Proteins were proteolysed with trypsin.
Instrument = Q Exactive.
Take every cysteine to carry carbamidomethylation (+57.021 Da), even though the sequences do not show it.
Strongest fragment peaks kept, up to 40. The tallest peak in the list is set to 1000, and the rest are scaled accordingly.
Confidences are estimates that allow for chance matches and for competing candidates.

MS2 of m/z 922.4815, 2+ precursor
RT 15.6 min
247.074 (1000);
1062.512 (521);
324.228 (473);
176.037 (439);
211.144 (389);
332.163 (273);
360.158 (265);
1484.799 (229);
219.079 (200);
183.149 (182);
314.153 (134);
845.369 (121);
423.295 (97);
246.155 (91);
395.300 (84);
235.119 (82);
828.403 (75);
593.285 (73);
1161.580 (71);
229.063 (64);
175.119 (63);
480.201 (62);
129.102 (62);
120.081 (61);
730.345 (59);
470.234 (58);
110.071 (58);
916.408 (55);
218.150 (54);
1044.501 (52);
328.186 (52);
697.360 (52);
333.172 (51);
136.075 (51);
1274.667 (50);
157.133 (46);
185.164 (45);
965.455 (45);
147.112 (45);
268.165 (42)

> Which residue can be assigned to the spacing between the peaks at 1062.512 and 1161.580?
With a residue mass of 99.068, valine (V) matches the gap of 99.068.

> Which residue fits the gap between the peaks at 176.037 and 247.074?
A residue mass of 71.037, that of alanine (A), matches the observed gap of 71.037.

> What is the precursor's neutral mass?
By the relation M = (m/z − 1.00728) × 2, M is 1842.948 Da.

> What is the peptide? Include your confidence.
1. (fo)-M(ox)AIPLLVPHMNLHDAK	90%

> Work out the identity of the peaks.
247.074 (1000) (b2);
1062.512 (521) (y9);
324.228 (473) (internal IPL);
176.037 (439) (b1);
211.144 (389) (internal IP);
332.163 (273) (a3);
360.158 (265) (b3);
1484.799 (229) (y13);
219.079 (200) (a2);
183.149 (182) (internal IP-CO);
314.153 (134) (?);
845.369 (121) (?);
423.295 (97) (internal PLLV);
246.155 (91) (?);
395.300 (84) (?);
235.119 (82) (internal PH);
828.403 (75) (y7);
593.285 (73) (internal PHMNL);
1161.580 (71) (y10);
229.063 (64) (b2-H2O);
175.119 (63) (?);
480.201 (62) (internal PHMN);
129.102 (62) (y1-H2O);
120.081 (61) (?);
730.345 (59) (internal PHMNLH);
470.234 (58) (y4);
110.071 (58) (imm H);
916.408 (55) (?);
218.150 (54) (y2);
1044.501 (52) (y9-H2O);
328.186 (52) (?);
697.360 (52) (y6);
333.172 (51) (y3);
136.075 (51) (?);
1274.667 (50) (y11);
157.133 (46) (?);
185.164 (45) (?);
965.455 (45) (y8);
147.112 (45) (y1);
268.165 (42) (?)